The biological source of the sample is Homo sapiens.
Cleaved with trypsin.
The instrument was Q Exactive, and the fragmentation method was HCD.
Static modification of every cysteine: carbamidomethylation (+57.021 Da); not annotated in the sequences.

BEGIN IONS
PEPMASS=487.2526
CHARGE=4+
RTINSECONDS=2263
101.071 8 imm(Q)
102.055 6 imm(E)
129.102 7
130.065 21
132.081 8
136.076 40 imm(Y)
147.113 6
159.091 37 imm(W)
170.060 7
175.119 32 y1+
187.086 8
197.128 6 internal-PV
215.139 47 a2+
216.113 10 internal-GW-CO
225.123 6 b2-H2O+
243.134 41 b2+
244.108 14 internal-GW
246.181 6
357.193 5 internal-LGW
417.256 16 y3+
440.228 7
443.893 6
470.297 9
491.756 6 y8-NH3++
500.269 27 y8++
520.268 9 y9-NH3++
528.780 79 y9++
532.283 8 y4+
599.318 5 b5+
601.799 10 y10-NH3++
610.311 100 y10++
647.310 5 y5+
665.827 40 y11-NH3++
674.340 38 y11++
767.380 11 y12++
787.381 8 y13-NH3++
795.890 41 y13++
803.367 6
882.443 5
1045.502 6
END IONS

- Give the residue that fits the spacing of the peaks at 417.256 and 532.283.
  The residue mass of aspartate (D) is 115.027, which matches the gap of 115.027.

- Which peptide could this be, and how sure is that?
  IELGWQYGPVRDDNKR
Match probability: 0.99

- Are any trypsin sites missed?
  2 altogether: after R11 and K15.

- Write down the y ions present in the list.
  y1, y3, y4, y5, y8, y9, y10, y11, y12 and y13.